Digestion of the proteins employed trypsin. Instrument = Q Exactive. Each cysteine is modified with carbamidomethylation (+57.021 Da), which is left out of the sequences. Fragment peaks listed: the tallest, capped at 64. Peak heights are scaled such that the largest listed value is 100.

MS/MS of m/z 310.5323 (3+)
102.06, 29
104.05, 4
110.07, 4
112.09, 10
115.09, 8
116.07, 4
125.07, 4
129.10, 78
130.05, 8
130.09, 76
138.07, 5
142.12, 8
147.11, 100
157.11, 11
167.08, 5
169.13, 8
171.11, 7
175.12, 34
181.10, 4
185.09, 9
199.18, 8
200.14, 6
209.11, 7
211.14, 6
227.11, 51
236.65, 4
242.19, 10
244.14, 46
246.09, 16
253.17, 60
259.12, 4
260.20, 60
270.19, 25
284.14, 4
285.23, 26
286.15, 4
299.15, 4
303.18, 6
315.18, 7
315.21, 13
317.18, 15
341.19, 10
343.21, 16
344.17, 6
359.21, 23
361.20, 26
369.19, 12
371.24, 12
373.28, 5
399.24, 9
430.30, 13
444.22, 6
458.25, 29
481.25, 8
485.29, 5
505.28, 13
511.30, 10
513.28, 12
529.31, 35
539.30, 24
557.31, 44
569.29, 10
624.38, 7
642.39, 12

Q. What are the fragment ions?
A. 102.06: imm(E), 112.09: imm(R-NH3), 129.10: y1-H2O, 130.09: y1-NH3, 147.11: y1, 242.19: y2-H2O, 253.17: b2-NH3, 260.20: y2, 270.19: b2, 371.24: a3, 373.28: y3, 399.24: b3, 430.30: y4, 444.22: internal RETG, 529.31: a5, 539.30: b5-H2O, 557.31: b5

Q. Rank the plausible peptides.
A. LRETGILK
Estimated confidence: very high, 99%
Alternative assignments: none in contention

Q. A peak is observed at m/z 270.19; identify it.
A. The signal at m/z 270.19 is annotated b2: the first 2 residues (LR), charge 1+.

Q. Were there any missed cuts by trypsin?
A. 1, namely after R2.

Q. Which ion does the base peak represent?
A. For m/z 147.11, the assignment is y1: the last residue (K), charge 1+.